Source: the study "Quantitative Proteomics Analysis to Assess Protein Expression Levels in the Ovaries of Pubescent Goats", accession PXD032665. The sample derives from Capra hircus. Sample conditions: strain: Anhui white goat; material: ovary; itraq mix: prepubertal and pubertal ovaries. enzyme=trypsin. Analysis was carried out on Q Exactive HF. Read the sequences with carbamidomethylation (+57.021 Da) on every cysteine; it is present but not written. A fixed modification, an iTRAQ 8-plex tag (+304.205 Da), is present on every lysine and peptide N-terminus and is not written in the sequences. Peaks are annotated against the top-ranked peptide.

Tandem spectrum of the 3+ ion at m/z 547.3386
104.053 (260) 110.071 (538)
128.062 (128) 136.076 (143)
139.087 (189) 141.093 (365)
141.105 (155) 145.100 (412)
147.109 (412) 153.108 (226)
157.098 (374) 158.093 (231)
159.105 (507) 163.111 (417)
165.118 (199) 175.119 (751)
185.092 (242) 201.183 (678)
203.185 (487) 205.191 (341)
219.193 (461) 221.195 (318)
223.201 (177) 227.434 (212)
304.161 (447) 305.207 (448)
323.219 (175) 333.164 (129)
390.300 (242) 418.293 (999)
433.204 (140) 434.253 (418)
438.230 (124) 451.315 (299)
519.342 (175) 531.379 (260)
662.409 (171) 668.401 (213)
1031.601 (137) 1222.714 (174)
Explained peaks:
175.12 → y1
304.16 → y2
433.20 → y3
1222.71 → y7
418.29 → b1
531.38 → b2
662.41 → b3
158.09 → y1-NH3
390.30 → a1
104.05 → immonium M
Interpretation: ILMLKEER
Est. probability: 99%
Modified residues: only the fixed ones; Chemical formula: C59[13C]14H130N18[15N]2O19S; Cleavages seen: 6 of 7; Species: Capra hircus; Stretches of unproven order: L4-K5